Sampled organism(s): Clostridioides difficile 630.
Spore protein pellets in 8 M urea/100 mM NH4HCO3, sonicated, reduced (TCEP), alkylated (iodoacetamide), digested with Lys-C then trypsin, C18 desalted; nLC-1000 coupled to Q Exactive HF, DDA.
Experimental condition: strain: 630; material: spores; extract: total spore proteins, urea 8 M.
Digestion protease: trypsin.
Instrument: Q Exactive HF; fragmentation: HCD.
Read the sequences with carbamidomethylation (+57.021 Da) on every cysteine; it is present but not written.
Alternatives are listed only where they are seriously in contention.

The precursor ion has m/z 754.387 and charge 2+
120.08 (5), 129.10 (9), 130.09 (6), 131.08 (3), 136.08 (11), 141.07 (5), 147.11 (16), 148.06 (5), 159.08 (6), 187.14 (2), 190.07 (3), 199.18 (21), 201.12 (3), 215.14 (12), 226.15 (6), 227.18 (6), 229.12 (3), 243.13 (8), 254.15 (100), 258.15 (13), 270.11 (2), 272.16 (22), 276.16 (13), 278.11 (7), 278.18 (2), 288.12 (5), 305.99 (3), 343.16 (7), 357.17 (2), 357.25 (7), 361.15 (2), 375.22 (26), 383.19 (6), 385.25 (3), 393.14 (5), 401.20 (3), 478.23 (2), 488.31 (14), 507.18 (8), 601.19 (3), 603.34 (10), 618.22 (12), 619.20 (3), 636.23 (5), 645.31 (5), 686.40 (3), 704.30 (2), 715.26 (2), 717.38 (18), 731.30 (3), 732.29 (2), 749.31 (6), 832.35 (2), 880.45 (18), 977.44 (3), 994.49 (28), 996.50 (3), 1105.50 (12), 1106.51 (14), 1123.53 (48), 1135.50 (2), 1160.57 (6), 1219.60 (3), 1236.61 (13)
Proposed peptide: GTLIENYNDIVEK, very high
Modifications: none; Matched intensity: 79%; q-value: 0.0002; Species: Clostridioides difficile; Order taken from the database: G1-T2
Identified fragments: 129.10 [y1-H2O] | 130.09 [y1-NH3] | 131.08 [a2] | 136.08 [Imm-Y] | 141.07 [b2-H2O] | 147.11 [y1] | 159.08 [b2] | 187.14 [internal-TL-CO] | 199.18 [internal-LI-CO] | 201.12 [internal-DI-CO] | 215.14 [internal-TL] | 227.18 [internal-LI] | 229.12 [internal-DI] | 243.13 [internal-IE] | 254.15 [b3-H2O] | 258.15 [y2-H2O] | 272.16 [b3] | 276.16 [y2] | 278.11 [internal-NY] | 343.16 [internal-NDI] | 357.25 [a4] | 375.22 [y3] | 385.25 [b4] | 393.14 [internal-YND] | 488.31 [y4] | 507.18 [internal-NYND] | 603.34 [y5] | 717.38 [y6] | 880.45 [y7] | 994.49 [y8] | 1106.51 [y9-NH3] | 1123.53 [y9] | 1236.61 [y10]